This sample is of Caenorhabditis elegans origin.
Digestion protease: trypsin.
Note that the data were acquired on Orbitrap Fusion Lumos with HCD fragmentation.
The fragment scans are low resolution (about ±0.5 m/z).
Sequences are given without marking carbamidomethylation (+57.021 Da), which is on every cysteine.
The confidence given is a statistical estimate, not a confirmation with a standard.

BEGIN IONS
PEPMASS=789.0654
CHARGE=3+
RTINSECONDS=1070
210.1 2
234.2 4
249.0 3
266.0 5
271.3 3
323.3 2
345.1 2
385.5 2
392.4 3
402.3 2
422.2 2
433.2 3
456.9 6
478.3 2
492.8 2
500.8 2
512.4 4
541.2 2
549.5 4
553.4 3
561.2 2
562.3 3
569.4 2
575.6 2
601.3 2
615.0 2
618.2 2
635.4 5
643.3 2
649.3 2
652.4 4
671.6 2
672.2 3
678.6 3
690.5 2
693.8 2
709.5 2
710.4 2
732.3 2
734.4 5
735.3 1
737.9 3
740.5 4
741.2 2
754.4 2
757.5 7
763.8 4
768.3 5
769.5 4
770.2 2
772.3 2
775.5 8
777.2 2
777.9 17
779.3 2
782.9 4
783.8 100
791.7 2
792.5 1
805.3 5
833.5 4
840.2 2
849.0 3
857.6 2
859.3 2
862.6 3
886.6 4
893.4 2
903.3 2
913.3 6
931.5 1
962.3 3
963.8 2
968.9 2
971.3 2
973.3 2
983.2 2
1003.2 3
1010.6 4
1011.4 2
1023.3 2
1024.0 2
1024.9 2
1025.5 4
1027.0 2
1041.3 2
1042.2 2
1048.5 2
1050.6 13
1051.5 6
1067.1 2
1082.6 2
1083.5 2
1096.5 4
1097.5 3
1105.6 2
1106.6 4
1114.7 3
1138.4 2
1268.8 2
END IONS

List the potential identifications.
LRRDLEEANMNHENQLGGLR (prob. 0.99)

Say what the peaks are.
615.0 b10^2; 757.5 y7; 886.6 y8